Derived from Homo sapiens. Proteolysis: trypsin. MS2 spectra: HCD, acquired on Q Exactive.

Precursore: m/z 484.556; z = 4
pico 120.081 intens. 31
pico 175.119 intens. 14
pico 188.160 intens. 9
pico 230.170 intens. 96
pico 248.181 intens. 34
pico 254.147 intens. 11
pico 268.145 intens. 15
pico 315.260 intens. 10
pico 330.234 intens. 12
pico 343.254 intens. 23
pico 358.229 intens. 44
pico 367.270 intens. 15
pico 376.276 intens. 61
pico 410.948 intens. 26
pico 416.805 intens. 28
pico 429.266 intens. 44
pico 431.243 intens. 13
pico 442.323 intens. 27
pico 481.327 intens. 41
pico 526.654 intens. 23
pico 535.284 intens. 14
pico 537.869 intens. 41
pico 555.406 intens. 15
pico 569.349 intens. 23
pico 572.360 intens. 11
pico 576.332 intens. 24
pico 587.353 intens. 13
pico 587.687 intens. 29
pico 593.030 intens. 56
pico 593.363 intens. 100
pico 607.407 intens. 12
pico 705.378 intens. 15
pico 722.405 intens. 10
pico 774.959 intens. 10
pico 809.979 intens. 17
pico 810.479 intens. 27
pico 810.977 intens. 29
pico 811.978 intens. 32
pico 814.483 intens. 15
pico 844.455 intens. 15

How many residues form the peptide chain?
10 amino acid residues.

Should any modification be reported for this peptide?
Yes. On the peptide: a TMT 6/10/11-plex tag on the N-terminus, a TMT 6/10/11-plex tag on K9 and a TMT 6/10/11-plex tag on K10.

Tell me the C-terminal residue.
Lysine, written K.

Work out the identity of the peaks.
376.28  y1 +K[TMT6plex]
367.27  y2 2+ +K[TMT6plex]
416.81  y3 2+ +V
481.33  y4 2+ +E
537.87  y5 2+ +L
410.95  y6 3+ +R
358.23  b1 +[TMT6plex]-Q
429.27  b2 +A
576.33  b3 +F
705.38  b4 +E
431.24  b5 2+ +R
607.41  y6-NH3 2+
844.46  b5-NH3
330.23  a1
120.08  F immonium
230.17  cleaved tag

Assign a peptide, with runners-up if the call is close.
[TMT6plex]-QAFERLEVK[TMT6plex]K[TMT6plex]
Match confidence: firm, 99%

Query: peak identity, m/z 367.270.
m/z 367.270, ion y2 2+, the last 2 residues (KK), charge 2+.